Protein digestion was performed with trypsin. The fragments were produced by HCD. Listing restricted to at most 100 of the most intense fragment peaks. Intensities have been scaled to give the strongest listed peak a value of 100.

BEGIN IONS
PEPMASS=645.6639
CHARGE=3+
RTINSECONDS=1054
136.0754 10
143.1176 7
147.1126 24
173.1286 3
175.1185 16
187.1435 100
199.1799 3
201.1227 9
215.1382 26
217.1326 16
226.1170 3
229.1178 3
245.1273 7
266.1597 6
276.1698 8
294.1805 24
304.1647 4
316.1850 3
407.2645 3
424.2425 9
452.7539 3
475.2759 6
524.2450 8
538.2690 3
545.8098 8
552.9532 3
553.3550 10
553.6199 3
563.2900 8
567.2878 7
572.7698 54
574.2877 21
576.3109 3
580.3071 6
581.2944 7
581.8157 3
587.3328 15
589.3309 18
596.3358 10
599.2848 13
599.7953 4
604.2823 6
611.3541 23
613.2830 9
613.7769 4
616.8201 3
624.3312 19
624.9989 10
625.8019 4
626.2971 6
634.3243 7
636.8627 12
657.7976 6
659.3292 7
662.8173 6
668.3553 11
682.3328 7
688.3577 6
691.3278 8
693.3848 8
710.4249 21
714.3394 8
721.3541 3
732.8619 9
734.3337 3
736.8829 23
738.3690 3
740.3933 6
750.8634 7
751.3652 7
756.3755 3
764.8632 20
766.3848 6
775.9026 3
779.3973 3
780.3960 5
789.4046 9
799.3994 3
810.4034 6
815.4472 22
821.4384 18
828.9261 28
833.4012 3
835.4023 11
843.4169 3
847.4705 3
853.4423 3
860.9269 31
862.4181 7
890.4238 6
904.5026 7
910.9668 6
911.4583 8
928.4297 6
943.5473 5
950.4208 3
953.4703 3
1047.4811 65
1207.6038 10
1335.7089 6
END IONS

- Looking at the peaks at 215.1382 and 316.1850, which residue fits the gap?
  The interval measures 101.0468 and matches threonine (T), residue mass 101.0477.

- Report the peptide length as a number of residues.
  Residues: 17.

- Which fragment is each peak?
  147.1126 y1 +K; 294.1805 y2 +F; 407.2645 y3 +I; 611.3541 y5 +GF; 710.4249 y6 +V; 424.2425 y7++ +H; 904.5026 y8 +G; 452.7539 y8++; 1207.6038 y11 +DST; 1335.7089 y12 +K; 668.3553 y12++; 736.8829 y13++ +H; 810.4034 y14++ +M(ox); 860.9269 y15++ +T; 574.2877 y15+++; 215.1382 b2 +TI; 316.1850 b3 +T; 613.2830 b11++; 662.8173 b12++ +V; 691.3278 b13++ +G; 764.8632 b14++ +F; 276.1698 y2-H2O; 828.9261 y15-CH4SO++; 779.3973 b7-CH4SO; 604.2823 b11-H2O++; 187.1435 a2; 624.3312 prec-CH4SO+++; 304.1647 int VGF

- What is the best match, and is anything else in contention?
  TITM(ox)HKDSTGHVGFIFK, near certain